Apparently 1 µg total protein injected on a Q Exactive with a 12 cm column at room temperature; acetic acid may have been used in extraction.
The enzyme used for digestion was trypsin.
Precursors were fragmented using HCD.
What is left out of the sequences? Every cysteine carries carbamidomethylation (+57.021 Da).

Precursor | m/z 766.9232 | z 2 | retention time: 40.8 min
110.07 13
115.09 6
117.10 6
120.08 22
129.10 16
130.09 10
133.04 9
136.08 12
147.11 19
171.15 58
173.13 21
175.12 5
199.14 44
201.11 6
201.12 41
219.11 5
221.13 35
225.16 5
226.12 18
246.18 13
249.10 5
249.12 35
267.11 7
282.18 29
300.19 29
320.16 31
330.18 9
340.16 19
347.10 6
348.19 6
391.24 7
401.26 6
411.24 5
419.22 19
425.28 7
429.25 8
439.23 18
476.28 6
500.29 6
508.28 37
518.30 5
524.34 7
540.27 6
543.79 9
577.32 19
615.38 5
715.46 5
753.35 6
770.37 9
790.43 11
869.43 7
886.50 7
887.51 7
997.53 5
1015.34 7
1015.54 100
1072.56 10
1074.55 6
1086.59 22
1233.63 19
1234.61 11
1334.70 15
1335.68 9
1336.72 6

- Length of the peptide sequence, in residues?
  Residue count: 14.

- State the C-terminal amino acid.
  It is lysine (K).

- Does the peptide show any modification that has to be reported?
  No reportable modification.

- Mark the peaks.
    147.11 y1
  246.18 y2
  476.28 y4
  577.32 y5
  790.43 y7
  1015.54 y9
  508.28 y9^2+
  1086.59 y10
  543.79 y10^2+
  1334.70 y12
  199.14 b2
  300.19 b3
  518.30 b5
  129.10 y1-18
  130.09 y1-17
  997.53 y9-18
  282.18 b3-18
  429.25 b4-18
  500.29 b5-18
  171.15 a2
  173.13 int. VT-28
  201.12 int. VT
  219.11 int. FA
  221.13 int. TF-28
  226.12 int. PQ
  249.12 int. TF
  320.16 int. TFA
  330.18 int. VTF-18
  340.16 int. PQN
  348.19 int. VTF
  439.23 int. PQNV
  120.08 imm. F

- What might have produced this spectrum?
  VVTFAPQNVTTEVK
Match probability: 0.99

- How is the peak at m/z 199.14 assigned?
  m/z 199.14 represents b2, namely the first 2 residues (VV), charge 1+.